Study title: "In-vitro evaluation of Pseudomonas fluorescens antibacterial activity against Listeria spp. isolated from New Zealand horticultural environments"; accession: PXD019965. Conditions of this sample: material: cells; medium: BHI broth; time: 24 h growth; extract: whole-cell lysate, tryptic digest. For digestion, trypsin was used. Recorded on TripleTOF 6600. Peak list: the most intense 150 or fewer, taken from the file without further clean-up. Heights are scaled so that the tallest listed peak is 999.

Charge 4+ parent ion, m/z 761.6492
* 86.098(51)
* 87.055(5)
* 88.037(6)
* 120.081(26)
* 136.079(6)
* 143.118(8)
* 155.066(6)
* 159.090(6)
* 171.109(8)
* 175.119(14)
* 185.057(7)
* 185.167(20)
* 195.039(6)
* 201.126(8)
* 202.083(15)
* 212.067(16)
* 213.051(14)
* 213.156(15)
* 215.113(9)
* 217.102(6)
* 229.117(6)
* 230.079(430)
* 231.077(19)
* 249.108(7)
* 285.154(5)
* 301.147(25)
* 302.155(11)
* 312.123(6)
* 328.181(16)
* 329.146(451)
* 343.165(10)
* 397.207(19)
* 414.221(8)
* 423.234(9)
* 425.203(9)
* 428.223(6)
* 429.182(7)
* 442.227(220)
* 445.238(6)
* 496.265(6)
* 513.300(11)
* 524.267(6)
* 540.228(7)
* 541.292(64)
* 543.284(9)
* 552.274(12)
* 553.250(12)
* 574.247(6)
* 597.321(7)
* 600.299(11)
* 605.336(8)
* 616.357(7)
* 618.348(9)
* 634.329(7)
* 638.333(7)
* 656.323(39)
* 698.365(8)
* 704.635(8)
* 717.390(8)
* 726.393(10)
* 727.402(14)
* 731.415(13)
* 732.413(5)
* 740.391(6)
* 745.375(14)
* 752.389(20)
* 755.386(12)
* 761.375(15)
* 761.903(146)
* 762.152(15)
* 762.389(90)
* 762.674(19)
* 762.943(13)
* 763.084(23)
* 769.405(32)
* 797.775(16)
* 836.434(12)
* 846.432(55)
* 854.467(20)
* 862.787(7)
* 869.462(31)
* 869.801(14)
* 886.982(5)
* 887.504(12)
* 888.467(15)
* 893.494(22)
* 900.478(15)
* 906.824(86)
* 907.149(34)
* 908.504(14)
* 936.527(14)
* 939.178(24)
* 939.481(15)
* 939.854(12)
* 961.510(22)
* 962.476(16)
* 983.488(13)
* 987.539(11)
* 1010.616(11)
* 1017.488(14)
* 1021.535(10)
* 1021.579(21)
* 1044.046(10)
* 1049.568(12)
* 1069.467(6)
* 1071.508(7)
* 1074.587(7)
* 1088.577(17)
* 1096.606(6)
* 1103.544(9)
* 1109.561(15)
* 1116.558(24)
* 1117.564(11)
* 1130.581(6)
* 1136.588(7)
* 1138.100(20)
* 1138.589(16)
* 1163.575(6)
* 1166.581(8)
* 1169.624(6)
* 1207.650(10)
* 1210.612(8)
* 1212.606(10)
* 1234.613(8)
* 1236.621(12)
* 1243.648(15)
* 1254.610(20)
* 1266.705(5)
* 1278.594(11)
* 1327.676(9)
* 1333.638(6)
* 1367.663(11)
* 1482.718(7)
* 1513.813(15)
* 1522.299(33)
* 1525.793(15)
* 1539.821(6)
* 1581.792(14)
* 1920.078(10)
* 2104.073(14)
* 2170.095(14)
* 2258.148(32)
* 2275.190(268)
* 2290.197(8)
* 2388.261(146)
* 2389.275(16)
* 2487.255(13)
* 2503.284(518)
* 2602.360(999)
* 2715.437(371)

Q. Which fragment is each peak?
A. {"175.12": "y1", "423.23": "y3", "552.27": "y4", "908.50": "y7", "1021.58": "y8", "1136.59": "y9", "2104.07": "y18", "1109.56": "y19++", "2275.19": "y20", "1138.10": "y20++", "2388.26": "y21", "2503.28": "y22", "2602.36": "y23", "2715.44": "y24", "230.08": "b2", "329.15": "b3", "442.23": "b4", "541.29": "b5", "656.32": "b6", "769.41": "b7", "1254.61": "b12", "886.98": "y15-NH3++", "1044.05": "y18-NH3++", "2258.15": "y20-NH3", "1243.65": "y22-NH3++", "212.07": "b2-H2O", "213.05": "b2-NH3", "312.12": "b3-NH3", "425.20": "b4-NH3", "524.27": "b5-NH3", "752.39": "b7-NH3", "1116.56": "b21-NH3++", "88.04": "a1", "202.08": "a2", "301.15": "a3", "513.30": "a5", "1522.30": "p++", "229.12": "int(DL)", "285.15": "int(LGN)", "86.10": "imm L/I", "87.06": "imm N", "120.08": "imm F", "2389.28": "y21 iso1"}

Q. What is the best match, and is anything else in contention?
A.
#1 DNVIVDLGNNAEALLAREDIISRETFR: firm

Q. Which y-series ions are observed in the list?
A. y1, y3, y4, y7, y8, y9, y18, y19, y20, y21, y22, y23 and y24.